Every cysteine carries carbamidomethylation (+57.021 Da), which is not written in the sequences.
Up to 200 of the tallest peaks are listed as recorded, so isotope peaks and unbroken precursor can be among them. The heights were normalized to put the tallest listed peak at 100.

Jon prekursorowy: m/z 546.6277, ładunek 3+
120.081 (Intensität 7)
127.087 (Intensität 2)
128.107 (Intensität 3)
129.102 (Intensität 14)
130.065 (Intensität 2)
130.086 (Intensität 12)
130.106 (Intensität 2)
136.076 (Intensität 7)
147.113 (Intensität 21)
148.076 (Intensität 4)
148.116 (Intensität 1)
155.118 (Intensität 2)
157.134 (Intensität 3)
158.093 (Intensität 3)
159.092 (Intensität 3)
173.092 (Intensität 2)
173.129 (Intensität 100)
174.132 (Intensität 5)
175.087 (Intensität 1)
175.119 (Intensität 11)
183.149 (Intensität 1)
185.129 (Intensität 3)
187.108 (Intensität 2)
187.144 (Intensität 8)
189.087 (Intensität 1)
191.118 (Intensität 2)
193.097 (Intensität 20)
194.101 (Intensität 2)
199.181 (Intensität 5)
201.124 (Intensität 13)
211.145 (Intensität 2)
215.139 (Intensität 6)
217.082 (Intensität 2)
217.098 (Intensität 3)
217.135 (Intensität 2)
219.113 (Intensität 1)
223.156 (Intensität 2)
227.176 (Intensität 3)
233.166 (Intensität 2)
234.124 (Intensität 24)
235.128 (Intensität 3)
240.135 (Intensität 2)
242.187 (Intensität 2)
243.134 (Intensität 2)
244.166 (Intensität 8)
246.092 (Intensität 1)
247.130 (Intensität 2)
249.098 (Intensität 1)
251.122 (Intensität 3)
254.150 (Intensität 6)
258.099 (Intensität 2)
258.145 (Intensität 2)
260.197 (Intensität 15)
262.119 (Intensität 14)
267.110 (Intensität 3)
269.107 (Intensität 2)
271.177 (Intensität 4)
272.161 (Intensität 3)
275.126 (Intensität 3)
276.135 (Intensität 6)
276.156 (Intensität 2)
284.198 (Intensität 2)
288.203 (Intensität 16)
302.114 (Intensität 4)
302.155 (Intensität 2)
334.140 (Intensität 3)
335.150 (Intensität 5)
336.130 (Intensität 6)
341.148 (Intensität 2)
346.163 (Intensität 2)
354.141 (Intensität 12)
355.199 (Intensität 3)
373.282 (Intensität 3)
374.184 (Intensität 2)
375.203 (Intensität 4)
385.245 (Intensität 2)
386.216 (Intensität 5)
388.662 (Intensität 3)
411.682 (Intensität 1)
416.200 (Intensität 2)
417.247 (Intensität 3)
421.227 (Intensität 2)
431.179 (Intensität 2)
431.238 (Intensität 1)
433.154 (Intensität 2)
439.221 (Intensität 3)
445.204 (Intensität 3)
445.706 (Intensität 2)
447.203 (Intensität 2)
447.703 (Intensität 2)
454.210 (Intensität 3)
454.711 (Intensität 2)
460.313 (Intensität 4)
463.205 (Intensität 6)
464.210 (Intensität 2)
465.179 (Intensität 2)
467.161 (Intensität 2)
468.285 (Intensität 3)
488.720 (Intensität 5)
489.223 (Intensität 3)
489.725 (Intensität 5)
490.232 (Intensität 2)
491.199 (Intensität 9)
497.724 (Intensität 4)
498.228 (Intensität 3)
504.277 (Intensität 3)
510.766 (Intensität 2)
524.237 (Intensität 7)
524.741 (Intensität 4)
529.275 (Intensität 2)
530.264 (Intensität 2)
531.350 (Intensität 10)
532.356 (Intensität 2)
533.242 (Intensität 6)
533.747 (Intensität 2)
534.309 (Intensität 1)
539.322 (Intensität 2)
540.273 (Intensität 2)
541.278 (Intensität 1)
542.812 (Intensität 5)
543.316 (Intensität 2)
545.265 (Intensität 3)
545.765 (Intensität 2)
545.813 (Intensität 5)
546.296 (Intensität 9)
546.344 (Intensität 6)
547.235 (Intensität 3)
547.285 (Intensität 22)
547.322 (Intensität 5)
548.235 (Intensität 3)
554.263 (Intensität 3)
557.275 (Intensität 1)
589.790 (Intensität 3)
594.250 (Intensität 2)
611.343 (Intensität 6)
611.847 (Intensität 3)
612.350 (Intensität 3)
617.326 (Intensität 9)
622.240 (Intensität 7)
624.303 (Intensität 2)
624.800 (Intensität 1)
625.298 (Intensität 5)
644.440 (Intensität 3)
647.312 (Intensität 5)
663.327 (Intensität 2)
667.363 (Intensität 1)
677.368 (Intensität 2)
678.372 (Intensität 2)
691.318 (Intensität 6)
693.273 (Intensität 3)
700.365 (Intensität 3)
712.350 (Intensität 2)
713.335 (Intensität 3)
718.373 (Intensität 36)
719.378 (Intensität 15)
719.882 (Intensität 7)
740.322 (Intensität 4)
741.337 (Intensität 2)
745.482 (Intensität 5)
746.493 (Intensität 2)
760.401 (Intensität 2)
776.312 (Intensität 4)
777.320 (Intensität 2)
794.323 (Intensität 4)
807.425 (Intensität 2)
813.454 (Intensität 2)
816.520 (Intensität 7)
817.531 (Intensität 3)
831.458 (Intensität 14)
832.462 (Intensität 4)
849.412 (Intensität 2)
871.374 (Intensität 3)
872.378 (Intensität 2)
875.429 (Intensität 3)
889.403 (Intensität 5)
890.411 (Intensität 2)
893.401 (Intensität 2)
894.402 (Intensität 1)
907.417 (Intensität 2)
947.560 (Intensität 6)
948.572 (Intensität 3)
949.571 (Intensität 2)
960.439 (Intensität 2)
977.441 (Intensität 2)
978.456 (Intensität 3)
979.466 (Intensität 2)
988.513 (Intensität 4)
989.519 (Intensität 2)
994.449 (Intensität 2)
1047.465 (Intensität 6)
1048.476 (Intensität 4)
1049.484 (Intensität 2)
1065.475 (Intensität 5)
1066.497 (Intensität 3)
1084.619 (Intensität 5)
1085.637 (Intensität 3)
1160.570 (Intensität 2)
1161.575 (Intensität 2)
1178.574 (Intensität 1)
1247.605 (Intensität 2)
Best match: SLSEHHMATLASIIK
Match confidence: 0.99
Close rivals: none
Monoisotopic mass: 1636.8607 Da
Precursor mass error: +0.4 ppm
Share of listed intensity explained: 36%
Bond coverage: 12 of 14
Species: Homo sapiens
What each peak is: 173.129: a2; 147.113: y1; 260.197: y2; 129.102: y1-H2O; 201.124: b2; 354.141: int SEH; 130.086: y1-NH3; 531.350: y5; 491.199: int SEHH; 187.144: y3 2+; 816.520: y8; 611.343: y11 2+; 691.318: b6; 947.560: y9; 254.150: int LAS-H2O; 336.130: int SEH-H2O; 1084.619: y10; 542.812: y10 2+; 745.482: y7; 174.132: a2 isotope; 488.720: b9-H2O 2+; 460.313: y4; 497.724: b9 2+; 644.440: y6; 611.847: y11 2+ isotope; 817.531: y8 isotope; 589.790: b11 2+; 498.228: b9 2+ isotope; 373.282: y3; 948.572: y9 isotope; 272.161: int LAS; 489.223: b9-H2O 2+ isotope; 612.350: y11 2+ 2nd isotope; 543.316: y10 2+ isotope; 949.571: y9 2nd isotope; 447.703: b8 2+ isotope; 447.203: b8 2+; 532.356: y5 isotope; 893.401: b8; 242.187: y2-H2O; 346.163: b6 2+; 994.449: b9; 130.106: y1-H2O isotope; 385.245: int LASI; 411.682: b7 2+; 894.402: b8 isotope; 148.116: y1 isotope; 1178.574: b11

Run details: Sample species: Homo sapiens. Sample conditions: clinical group: histologically normal; time: adult; material: monocytes; extract: basic reversed-phase peptide fractionation; method: basic reversed-phase fractionation, LTQ Orbitrap Elite; fraction: 02. The technique used to fragment the peptides was HCD.